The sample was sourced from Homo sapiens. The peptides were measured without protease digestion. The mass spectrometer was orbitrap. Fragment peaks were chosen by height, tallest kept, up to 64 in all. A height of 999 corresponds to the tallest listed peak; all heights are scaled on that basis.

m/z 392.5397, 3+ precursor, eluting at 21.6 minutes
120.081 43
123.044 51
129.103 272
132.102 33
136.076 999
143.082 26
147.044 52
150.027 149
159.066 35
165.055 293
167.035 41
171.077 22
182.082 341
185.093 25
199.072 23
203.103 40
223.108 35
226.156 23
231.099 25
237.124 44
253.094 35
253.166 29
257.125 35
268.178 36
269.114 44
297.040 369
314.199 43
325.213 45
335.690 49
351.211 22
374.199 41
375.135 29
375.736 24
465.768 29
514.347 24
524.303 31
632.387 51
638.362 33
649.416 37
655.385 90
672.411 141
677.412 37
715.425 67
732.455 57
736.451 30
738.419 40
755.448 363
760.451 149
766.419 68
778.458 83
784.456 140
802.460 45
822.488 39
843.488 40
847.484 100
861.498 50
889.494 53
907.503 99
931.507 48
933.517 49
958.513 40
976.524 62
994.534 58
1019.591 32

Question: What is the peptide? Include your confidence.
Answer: KRKTYTESY
Conf.: firm, 99%

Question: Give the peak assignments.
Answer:
mz,ion
136.076,Imm-Y
182.082,y1
268.178,b2-NH3
269.114,y2
514.347,b4
649.416,a5
677.412,b5
760.451,b6-H2O
778.458,b6
889.494,b7-H2O
907.503,b7
976.524,b8-H2O
994.534,b8

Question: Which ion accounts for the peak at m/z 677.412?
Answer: Ion: b5. m/z: 677.412. Corresponds to the first 5 residues (KRKTY), charge 1+.

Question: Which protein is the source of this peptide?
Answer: Zinc finger C2HC domain-containing protein 1A (ZC2HC1A, Q96GY0), residues 260 to 268.

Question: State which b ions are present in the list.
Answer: b4, b5, b6, b7 and b8.